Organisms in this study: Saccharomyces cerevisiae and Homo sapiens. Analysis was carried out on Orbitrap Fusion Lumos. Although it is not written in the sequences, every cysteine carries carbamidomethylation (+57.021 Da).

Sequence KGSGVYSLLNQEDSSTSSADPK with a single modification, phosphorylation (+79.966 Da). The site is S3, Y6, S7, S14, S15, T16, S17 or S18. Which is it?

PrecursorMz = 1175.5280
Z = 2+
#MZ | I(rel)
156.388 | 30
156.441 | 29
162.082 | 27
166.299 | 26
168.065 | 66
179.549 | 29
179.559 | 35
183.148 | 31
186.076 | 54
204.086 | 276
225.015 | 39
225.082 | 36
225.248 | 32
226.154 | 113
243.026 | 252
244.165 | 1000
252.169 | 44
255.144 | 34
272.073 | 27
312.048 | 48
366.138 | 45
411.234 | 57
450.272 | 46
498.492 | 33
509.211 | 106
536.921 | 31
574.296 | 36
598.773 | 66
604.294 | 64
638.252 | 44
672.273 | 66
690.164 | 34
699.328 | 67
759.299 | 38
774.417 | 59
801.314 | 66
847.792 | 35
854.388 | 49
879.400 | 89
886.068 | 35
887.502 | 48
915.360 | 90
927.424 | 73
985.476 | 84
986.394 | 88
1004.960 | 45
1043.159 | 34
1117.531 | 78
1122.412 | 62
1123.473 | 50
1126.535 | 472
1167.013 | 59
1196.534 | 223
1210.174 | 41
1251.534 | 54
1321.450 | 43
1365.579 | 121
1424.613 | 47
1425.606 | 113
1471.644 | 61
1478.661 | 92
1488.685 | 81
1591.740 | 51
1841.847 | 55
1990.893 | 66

KGS[Phospho]GVYSLLNQEDSSTSSADPK, with S3 as the site. Judged by b5+ at 509.211 and y17+ at 1841.847, the fit is to S3 and not to Y6. Agreement with b5+ at 509.211, b6+ at 672.273 and y17+ at 1841.847 is found for S3 but not for S7. With the modification on S3 there is a fit to b5+ at 509.211, y13+ at 1365.579 and y14+ at 1478.661; with it on S14 there is not.

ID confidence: almost certain, 99%
Peak annotations: 226.154 (y2-H2O+); 244.165 (y2+); 255.144 (b3-H3PO4+); 411.234 (b5-H3PO4+); 509.211 (b5+); 574.296 (b6-H3PO4+); 604.294 (y6+); 672.273 (b6+); 759.299 (b7+); 774.417 (b8-H3PO4+); 854.388 (b8-H2O+); 879.400 (y9+); 887.502 (b9-H3PO4+); 985.476 (b9+); 1004.960 (b20-H3PO4++); 1123.473 (y11+); 1126.535 (precursor-H3PO4++); 1167.013 (precursor-NH3++); 1251.534 (y12+); 1365.579 (y13+); 1471.644 (b13+); 1478.661 (y14+); 1591.740 (y15+); 1841.847 (y17+)